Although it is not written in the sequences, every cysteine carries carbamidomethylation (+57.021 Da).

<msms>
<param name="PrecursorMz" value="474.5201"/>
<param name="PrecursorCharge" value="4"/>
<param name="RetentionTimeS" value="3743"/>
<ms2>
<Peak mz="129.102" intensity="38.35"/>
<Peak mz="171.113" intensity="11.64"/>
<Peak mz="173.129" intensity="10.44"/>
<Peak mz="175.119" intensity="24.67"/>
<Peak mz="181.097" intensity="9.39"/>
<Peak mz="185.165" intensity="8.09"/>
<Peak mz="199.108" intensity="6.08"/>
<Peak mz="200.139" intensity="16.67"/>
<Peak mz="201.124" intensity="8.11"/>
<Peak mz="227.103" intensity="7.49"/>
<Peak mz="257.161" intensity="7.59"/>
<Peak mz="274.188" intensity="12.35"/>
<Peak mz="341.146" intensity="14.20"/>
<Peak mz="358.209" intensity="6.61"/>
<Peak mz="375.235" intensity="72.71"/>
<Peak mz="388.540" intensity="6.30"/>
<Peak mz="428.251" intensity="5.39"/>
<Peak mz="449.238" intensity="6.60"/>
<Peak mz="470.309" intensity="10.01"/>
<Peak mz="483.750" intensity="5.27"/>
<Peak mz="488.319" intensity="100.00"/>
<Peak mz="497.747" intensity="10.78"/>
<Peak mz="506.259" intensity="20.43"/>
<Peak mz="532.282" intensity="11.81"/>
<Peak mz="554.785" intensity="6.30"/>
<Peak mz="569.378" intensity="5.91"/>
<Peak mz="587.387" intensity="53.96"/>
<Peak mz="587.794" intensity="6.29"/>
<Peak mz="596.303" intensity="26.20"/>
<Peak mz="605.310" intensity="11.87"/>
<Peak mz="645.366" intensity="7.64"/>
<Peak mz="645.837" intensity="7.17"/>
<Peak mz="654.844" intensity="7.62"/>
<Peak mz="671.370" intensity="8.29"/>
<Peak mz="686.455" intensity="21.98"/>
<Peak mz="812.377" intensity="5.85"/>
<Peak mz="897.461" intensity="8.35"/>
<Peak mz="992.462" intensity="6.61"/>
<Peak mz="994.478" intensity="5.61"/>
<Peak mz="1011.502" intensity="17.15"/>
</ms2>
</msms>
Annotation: PT-CO internal = 171.113, TV-CO internal = 173.129, y1 = 175.119, PT-H2O internal = 181.097, PT internal = 199.108, b2 = 200.139, TV internal = 201.124, PE internal = 227.103, y2-NH3 = 257.161, y2 = 274.188, PEN internal = 341.146, y3-NH3 = 358.209, y3 = 375.235, b4 = 428.251, b8(2+) = 449.238, y4-H2O = 470.309, y4 = 488.319, b9-NH3(2+) = 497.747, b9(2+) = 506.259, b10(2+) = 554.785, y5-H2O = 569.378, y5 = 587.387, b11-H2O(2+) = 596.303, b11(2+) = 605.310, b12-H2O(2+) = 645.837, b12(2+) = 654.844, b6 = 671.370, y6 = 686.455, b8 = 897.461, b9-NH3 = 994.478, b9 = 1011.502
Top candidate: AKVEKDPENPTVVLTVR, probability 98%
Modified residues: none; Error: -0.6 ppm; Bonds covered: 12 of 16; Protein: DNA-binding response regulator MtrA (mtrA, P9WGM7); Neutral mass: 1894.051 Da; Residues the ladder does not order: A1-K2, V3-E4, K5-D6, P7-E8

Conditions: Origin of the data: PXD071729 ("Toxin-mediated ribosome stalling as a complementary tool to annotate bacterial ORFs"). The sample was sourced from Mycobacterium tuberculosis H37Rv. The proteins were cleaved with trypsin. Instrument used: Orbitrap Eclipse.